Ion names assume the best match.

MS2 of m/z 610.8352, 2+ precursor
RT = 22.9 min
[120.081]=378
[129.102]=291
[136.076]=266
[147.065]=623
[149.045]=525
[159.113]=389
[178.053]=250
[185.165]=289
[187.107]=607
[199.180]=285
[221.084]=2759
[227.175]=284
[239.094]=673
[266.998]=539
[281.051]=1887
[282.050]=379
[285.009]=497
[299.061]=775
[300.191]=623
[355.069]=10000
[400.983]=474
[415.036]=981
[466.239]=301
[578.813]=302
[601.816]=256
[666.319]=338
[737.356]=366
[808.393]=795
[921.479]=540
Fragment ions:
m/z 136.076: imm(Y)
m/z 159.113: a2
m/z 187.107: b2
m/z 300.191: b3
m/z 466.239: y3
m/z 666.319: y5
m/z 737.356: y6
m/z 808.393: y7
m/z 921.479: y8
Assignment: SVLLAAAEYQR
Confidence: very strong, 99%
Theoretical neutral mass: 1219.6561 Da
Observed mass: 1219.656 Da
Order not fixed by the main ion series: S1-V2, A7-E8, Y9-R11

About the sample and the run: Conditions of this sample: material: biological traces on historical clothing; extract: SDS-PAGE single band, trypsin digest. Peptides were produced with trypsin as the protease. Instrument = Orbitrap Astral.